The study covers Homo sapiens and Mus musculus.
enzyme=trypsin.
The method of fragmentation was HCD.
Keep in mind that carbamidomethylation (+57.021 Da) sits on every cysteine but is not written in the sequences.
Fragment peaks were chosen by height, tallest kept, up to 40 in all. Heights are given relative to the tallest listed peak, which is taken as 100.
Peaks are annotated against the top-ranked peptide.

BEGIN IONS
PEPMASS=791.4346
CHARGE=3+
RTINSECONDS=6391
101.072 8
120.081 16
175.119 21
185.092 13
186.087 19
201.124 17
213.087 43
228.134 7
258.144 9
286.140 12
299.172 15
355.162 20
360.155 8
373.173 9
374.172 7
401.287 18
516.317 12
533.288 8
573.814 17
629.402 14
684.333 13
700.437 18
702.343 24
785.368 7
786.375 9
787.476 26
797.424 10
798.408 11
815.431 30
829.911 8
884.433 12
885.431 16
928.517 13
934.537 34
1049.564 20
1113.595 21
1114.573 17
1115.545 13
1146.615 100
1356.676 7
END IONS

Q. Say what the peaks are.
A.
| m/z | ion |
|---|---|
| 175.12 | y1 |
| 401.29 | y3 |
| 516.32 | y4 |
| 629.40 | y5 |
| 700.44 | y6 |
| 787.48 | y7 |
| 934.54 | y8 |
| 1049.56 | y9 |
| 1146.62 | y10 |
| 573.81 | y10++ |
| 702.34 | b6 |
| 815.43 | b7 |
| 928.52 | b8 |
| 1113.60 | b10 |
| 684.33 | b6-H2O |
| 797.42 | b7-H2O |
| 798.41 | b7-NH3 |
| 185.09 | int. PD-CO |
| 186.09 | int. GQ |
| 213.09 | int. PD |
| 299.17 | int. IGQ |
| 360.16 | int. PDF |
| 374.17 | int. PEF |
| 101.07 | imm Q |
| 120.08 | imm F |

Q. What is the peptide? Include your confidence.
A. IPEFNTIIGQLPDFSAIDLIR [99%]

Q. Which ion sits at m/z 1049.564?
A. Ion y9 is the peak at m/z 1049.564: the last 9 residues (DFSAIDLIR), charge 1+.